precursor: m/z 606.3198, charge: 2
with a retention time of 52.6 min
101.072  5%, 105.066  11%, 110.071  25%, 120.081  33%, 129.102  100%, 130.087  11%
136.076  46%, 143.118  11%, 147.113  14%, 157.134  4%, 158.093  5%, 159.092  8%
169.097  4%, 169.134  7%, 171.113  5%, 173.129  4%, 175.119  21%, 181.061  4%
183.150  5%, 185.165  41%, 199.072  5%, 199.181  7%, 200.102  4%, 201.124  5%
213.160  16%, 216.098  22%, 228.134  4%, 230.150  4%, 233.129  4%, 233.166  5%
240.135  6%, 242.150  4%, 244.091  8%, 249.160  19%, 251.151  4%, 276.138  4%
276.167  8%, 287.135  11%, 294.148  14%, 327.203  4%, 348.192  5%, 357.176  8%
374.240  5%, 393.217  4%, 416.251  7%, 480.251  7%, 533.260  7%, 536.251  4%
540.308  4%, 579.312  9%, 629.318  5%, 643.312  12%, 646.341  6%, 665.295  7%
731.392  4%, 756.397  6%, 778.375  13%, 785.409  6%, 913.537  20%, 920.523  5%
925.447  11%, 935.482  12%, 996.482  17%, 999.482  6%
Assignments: 129.102 (y1-H2O); 130.087 (y1-NH3); 136.076 (immonium Y); 147.113 (y1); 185.165 (a2); 213.160 (b2); 230.150 (y2-CH4SO); 276.138 (y2-H2O); 294.148 (y2); 327.203 (b3); 357.176 (internal LNE); 393.217 (y3); 416.251 (y4-CH4SO); 480.251 (y4); 579.312 (y5-CH4SO); 643.312 (y5); 756.397 (y6); 935.482 (y8-CH4SO); 999.482 (y8)
Putative peptide: VLNELYSVM(ox)K 99%
Molecular formula: C54H90N12O17S; Calculated mass: 1210.6268 Da; Error: -1.4 ppm; Bond coverage: 8 of 9; Residues whose order the peaks leave open: V1-L2

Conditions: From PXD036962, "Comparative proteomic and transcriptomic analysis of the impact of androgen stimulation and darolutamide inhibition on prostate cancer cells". Organism of origin: Homo sapiens. Recorded for this sample: strain: VCaP; material: prostate cancer cell line. The enzyme used for digestion was trypsin. The peptide ions were fragmented by HCD; the mass spectrometer was Q Exactive Plus.